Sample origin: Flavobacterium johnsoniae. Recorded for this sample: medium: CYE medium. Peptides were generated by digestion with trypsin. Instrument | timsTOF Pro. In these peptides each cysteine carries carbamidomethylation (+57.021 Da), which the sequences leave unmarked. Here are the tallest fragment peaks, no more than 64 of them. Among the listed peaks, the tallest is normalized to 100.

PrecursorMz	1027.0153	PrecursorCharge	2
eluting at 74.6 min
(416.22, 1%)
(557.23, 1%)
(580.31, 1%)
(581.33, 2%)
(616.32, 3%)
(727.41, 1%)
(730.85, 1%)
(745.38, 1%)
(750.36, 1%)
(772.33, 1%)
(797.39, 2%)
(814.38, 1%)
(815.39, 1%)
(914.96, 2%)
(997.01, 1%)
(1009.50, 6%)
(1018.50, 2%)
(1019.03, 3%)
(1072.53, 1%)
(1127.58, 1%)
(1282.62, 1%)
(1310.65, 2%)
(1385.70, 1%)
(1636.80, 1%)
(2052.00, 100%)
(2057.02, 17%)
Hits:
1) IGTSGSLQ(+0.98)ADIPVDSFVMSK	40%
2) IGTSGSLQADIPVDSFVMSK as its M+1 isotope	20%
Either deamidation, or the instrument picked a heavier isotope.
Measured neutral mass: 2052.016 Da
Fragment annotation (best match):
1009.50 → y9
416.22 → b5
616.32 → b7
745.38 → b8
1018.50 → parent-NH3++